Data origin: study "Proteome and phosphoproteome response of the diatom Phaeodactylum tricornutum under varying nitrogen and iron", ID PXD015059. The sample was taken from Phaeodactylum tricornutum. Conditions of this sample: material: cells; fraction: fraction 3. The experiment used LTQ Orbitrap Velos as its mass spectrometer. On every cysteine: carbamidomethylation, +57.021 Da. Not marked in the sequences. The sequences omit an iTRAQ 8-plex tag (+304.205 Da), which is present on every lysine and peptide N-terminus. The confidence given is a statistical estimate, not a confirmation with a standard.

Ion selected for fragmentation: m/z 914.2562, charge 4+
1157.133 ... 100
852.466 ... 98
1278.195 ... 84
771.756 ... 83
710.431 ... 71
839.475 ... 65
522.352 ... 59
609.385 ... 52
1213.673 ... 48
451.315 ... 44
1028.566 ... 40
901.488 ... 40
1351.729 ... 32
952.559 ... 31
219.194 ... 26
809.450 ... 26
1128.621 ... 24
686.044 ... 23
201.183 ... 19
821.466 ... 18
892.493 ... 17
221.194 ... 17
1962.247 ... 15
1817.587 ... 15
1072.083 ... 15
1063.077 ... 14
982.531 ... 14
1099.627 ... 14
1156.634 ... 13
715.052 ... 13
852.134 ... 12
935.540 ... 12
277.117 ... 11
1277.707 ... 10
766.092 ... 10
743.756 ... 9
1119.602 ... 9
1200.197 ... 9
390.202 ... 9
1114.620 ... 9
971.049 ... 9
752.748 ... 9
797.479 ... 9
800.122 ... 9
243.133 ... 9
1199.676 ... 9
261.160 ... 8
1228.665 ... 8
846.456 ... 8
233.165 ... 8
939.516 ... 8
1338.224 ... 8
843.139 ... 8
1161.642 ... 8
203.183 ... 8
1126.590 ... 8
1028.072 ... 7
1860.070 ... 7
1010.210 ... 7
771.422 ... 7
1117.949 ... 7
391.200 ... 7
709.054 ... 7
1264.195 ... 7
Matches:
  RVVSTEQGKEFADSLGIEFLETSAK: secure, 99%
PTMs: only the fixed ones
Chemical formula: C141[13C]21H265N40[15N]3O51
Error: -3.4 ppm
Share of listed intensity explained: 77%
Bond coverage: 16 of 24
Observed mass: 3652.996 Da
Residues whose order the peaks leave open: R1-G8, E10-F11
Fragment matches: 233.165 (internal FL-CO), 243.133 (internal IE), 261.160 (internal FL), 277.117 (internal EF), 390.202 (internal IEF), 451.315 (y1), 522.352 (y2), 609.385 (y3), 686.044 (b13^3+), 710.431 (y4), 715.052 (b14^3+), 752.748 (b15^3+), 771.756 (b16^3+), 797.479 (b9^2+), 809.450 (b17^3+), 821.466 (y5-H2O), 839.475 (y5), 852.466 (b18^3+), 901.488 (b19^3+), 935.540 (b11^2+), 952.559 (y6), 971.049 (b12^2+), 1028.566 (b13^2+), 1063.077 (b14-H2O^2+), 1072.083 (b14^2+), 1099.627 (y7), 1128.621 (b15^2+), 1157.133 (b16^2+), 1161.642 (b8), 1213.673 (b17^2+), 1228.665 (y8), 1278.195 (b18^2+), 1351.729 (b19^2+)